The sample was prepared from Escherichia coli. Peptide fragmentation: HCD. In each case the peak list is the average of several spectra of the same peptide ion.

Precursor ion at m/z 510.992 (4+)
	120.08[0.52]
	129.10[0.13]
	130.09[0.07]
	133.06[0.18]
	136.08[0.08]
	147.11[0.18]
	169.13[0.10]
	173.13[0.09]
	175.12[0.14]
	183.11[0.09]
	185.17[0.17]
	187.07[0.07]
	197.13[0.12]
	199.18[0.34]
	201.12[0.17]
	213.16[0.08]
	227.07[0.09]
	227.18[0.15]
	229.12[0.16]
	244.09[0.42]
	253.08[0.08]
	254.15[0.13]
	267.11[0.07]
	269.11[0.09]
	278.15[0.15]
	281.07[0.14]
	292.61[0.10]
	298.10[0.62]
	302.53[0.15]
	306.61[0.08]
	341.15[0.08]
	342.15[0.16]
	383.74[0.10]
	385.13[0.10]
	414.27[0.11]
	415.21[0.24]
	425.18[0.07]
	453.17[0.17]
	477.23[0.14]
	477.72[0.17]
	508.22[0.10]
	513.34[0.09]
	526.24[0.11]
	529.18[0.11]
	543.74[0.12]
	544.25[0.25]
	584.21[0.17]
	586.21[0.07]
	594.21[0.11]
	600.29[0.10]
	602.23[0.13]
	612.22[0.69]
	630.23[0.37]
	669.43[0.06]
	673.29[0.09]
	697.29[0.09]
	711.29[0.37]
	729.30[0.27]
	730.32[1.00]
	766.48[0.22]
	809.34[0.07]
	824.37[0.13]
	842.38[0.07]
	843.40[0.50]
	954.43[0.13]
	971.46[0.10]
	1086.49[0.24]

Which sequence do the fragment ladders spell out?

Precursor neutral mass is 2039.939 Da (m/z 510.992, charge state 4+).

For the y series, read from the C-terminus and start from water plus a proton (19.018):
y1 147.11: +128.09 = K
y2 278.15: +131.04 = M
y3 415.21: +137.06 = H
y4 544.25: +129.04 = E
y5 673.29: +129.04 = E
y6 730.32: +57.03 = G
y7 843.40: +113.08 = L/I
y8 971.46: +128.06 = Q
y9 1086.49: +115.03 = D
What remains between the final y ion and the whole peptide (MH+)? 954.46 = a gap, left open

The b ions, taken from the N-terminus, build up from a proton (1.007):
b? 298.10: +297.09 = a gap, left open
b? 385.13: +87.03 = S
b? 529.18: +144.05 = maybe G + S; order not shown
b? 630.23: +101.05 = T
b? 729.30: +99.07 = V
b? 842.38: +113.08 = L/I

Given the precursor mass, the b ion at 842.38 and the y ion at 1086.49 break bonds that are 113.08 apart: L/I

Partial sequence: <gap 297.09>S<gap 144.05>TVLLDQLGEEHMK. Mass does not tell L from I, so L stands for either.

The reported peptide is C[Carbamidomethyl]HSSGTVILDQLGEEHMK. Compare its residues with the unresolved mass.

C[Carbamidomethyl]H accounts for the 297.09 gap (calc. 297.090).
SG accounts for the 144.05 gap (calc. 144.053).
The peptide's calculated mass is 2039.940 Da.

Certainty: 99%
What each peak is: y6 = 730.32, b6-H2O = 612.22, b2 = 298.10, y7 = 843.40, internal-DQ = 244.09, b6 = 630.23, b7-H2O = 711.29, internal-IL-CO = 199.18, b7 = 729.30, y4 = 544.25, y9 = 1086.49, y3 = 415.21, y1 = 147.11, y8-NH3++ = 477.72, internal-GEEH = 453.17, internal-VI-CO = 185.17, internal-TV = 201.12, internal-LD = 229.12, y2 = 278.15, internal-IL = 227.18, y8-H2O++ = 477.23, y8-NH3 = 954.43, y1-H2O = 129.10, a6 = 602.23, b8-H2O = 824.37, y9++ = 543.74, y4-H2O = 526.24, b5 = 529.18, b3 = 385.13, y8 = 971.46, y10++ = 600.29, internal-TV-H2O = 183.11, internal-TV-CO = 173.13, y5 = 673.29, internal-HM = 269.11, internal-VI = 213.16, b6-H2O++ = 306.61, internal-GE = 187.07, b8 = 842.38, y1-NH3 = 130.09, internal-EH = 267.11